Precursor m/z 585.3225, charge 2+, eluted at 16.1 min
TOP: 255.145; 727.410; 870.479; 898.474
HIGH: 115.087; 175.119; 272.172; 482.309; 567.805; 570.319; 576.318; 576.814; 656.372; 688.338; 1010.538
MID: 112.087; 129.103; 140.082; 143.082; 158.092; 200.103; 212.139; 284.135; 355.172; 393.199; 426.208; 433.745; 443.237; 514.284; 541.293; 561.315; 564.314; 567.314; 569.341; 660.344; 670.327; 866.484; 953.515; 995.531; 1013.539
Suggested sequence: AAGSRASSPLPR
Confidence: 99%
Mods: none
Molecular formula: C48H84N18O16
Matched intensity: 84%
Bonds covered: 9 of 11
Precursor neutral mass: 1168.630 Da
Labelled peaks: 255.145 is y2-NH3; 870.479 is a10; 898.474 is b10; 727.410 is y7; 576.814 is precursor-NH3++; 688.338 is b8; 656.372 is y6; 576.318 is precursor-H2O++; 272.172 is y2; 175.119 is y1; 482.309 is y4; 115.087 is a2; 1010.538 is y10-NH3; 143.082 is b2; 569.341 is y5; 443.237 is b5; 670.327 is b8-H2O; 866.484 is y8-NH3; 112.087 is Imm-R-NH3; 433.745 is y8-NH3++; 953.515 is y9-NH3; 158.092 is y1-NH3; 200.103 is b3; 541.293 is y11-NH3++; 393.199 is b9++; 995.531 is b11; 514.284 is y10++; 660.344 is a8; 426.208 is b5-NH3

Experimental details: Sample details: run type: standard. Fragmentation type: HCD. The peptides are synthetic standards.